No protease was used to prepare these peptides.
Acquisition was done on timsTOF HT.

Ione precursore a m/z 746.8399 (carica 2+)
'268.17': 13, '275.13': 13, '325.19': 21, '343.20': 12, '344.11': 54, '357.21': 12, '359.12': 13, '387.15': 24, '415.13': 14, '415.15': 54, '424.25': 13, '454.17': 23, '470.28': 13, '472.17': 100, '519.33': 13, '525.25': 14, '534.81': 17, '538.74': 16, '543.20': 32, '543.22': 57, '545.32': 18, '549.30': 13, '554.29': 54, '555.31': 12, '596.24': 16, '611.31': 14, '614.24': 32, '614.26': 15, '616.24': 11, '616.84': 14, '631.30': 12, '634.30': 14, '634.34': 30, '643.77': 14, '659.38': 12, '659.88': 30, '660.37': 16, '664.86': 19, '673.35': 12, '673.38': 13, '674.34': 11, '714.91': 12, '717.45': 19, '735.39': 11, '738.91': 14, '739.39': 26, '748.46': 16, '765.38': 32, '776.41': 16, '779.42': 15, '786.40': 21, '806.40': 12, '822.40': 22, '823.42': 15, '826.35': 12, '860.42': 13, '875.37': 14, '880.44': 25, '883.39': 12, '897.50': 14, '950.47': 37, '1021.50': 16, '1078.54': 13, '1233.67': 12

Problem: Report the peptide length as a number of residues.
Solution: Number of residues: 19.

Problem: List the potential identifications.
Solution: (+42.01)-ADDAGAAGGPGGPGGPGLG
Reliability: 99%
Lower-ranked matches: none in contention

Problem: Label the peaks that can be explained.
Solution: 343.20 = y4 | 554.29 = y7 +PGG | 611.31 = y8 +G | 765.38 = y10 +PG | 822.40 = y11 +G | 950.47 = y13 +AG | 1021.50 = y14 +A | 1078.54 = y15 +G | 344.11 = b3 +(+42.01)-ADD | 415.15 = b4 +A | 472.17 = b5 +G | 543.20 = b6 +A | 614.24 = b7 +A | 596.24 = b7-H2O | 387.15 = a4 | 359.12 = internal-DDAG

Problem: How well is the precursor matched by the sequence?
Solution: Referenced to the computed m/z of 746.8368, the error is +4.2 ppm.

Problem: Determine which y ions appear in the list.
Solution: y4, y7, y8, y10, y11, y13, y14 and y15.